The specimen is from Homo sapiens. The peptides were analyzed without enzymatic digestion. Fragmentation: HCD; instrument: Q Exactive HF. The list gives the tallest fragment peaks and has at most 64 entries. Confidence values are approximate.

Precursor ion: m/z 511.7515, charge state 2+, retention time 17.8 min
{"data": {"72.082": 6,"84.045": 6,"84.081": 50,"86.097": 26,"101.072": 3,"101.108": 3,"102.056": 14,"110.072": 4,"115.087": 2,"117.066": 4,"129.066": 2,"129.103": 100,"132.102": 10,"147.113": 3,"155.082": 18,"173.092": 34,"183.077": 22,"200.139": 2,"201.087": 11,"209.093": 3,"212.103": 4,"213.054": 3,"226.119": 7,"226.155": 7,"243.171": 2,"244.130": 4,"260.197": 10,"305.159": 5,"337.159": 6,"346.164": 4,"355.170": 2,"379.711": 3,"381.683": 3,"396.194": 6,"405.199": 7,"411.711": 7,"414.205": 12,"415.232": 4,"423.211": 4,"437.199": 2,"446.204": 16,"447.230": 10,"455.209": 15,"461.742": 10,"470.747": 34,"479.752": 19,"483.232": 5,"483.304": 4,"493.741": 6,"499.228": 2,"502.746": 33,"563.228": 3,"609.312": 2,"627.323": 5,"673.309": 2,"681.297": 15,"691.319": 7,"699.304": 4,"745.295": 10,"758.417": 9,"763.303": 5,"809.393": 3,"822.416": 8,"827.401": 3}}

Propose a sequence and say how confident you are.
1) EAGSRM[+15.9949]DKL [confident]

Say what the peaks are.
84.081 K-NH3 immonium
173.092 a2
502.746 p-H2O 2+
86.097 L/I immonium
183.077 b2-H2O
479.752 p-CH4SO 2+
446.204 b8 2+
102.056 a1
201.087 b2
132.102 y1
447.230 y8 2+
260.197 y2
745.295 b7-H2O
758.417 y7-CH4SO
822.416 y7
411.711 y7 2+
84.045 E-H2O immonium
483.232 b5-H2O
763.303 b7
699.304 b7-CH4SO
415.232 y8-CH4SO 2+
101.108 K immonium
827.401 b8-CH4SO
379.711 y7-CH4SO 2+
437.199 b8-H2O 2+
243.171 y2-NH3

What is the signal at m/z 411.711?
That's y7 2+ at m/z 411.711, in other words the last 7 residues (GSRMDKL), charge 2+.

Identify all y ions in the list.
y1, y2, y7 and y8.